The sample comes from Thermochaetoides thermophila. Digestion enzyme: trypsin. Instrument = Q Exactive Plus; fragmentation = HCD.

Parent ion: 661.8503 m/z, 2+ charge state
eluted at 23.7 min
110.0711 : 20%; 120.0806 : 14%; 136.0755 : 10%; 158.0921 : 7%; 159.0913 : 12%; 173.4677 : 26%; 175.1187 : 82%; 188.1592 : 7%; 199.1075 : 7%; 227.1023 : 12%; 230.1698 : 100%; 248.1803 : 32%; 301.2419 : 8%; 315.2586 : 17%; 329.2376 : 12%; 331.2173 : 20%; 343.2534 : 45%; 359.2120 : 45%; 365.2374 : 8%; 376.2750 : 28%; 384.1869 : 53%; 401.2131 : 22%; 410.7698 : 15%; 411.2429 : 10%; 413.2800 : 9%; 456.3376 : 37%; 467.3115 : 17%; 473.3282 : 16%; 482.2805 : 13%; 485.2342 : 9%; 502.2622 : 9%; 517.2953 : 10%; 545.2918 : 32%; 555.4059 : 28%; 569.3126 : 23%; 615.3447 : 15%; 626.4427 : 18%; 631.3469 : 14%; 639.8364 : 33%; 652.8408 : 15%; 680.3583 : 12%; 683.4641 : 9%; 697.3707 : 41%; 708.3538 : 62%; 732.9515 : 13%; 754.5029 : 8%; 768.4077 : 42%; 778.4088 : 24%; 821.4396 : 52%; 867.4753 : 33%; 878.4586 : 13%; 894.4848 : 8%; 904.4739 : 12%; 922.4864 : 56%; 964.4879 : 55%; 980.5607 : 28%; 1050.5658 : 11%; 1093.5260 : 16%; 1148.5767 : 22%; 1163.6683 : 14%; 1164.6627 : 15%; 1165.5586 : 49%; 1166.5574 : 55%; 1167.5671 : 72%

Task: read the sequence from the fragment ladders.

Converting the precursor at m/z 661.8503 (2+) to neutral mass gives 1321.686 Da.

y-ion ladder, read starting at the C-terminus, from H2O plus a proton (19.018):
y1 175.1187: +156.1009 = R
y3 401.2131: +226.0944 = a gap that fits E + P (order open)
y4 502.2622: +101.0491 = T
y5 615.3447: +113.0825 = L/I
y6 778.4088: +163.0641 = Y
y7 964.4879: +186.0791 = W
From the end of the y ladder to the whole peptide (MH+): 358.21 = E with the terminal +229.16

From a start of one proton (1.007), the b ions read from the N-terminal end:
b1 359.2120: +358.2047 = E with the terminal +229.16
b2 545.2918: +186.0798 = W
b3 708.3538: +163.0620 = Y
b4 821.4396: +113.0858 = L/I
b5 922.4864: +101.0468 = T
b7 1148.5767: +226.0903 = a gap that fits E + P (order open)
From the last b ion up to MH+ less water: 156.11 = R

Result: [TMT6plex]-EWYLT[226.0903 Da]R, incomplete where a mass is shown. L = Leu or Ile.

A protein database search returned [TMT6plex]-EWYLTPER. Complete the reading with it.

226.0903 Da is PE, whose residues add up to 226.095.
Whole peptide: calculated 1321.687 Da, measured 1321.686.

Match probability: 99%
Explained peaks: immonium Y = 136.0755, y(1)-NH3+ = 158.0921, immonium W = 159.0913, y(1)+ = 175.1187, cleaved tag = 230.1698, a(1)+ = 331.2173, b(1)+ = 359.2120, y(3)-NH3+ = 384.1869, y(3)+ = 401.2131, y(4)-NH3+ = 485.2342, y(4)+ = 502.2622, a(2)+ = 517.2953, b(2)+ = 545.2918, y(5)+ = 615.3447, precursor-H2O++ = 652.8408, a(3)+ = 680.3583, b(3)+ = 708.3538, y(6)+ = 778.4088, b(4)+ = 821.4396, b(5)-H2O+ = 904.4739, b(5)+ = 922.4864, y(7)+ = 964.4879, b(7)+ = 1148.5767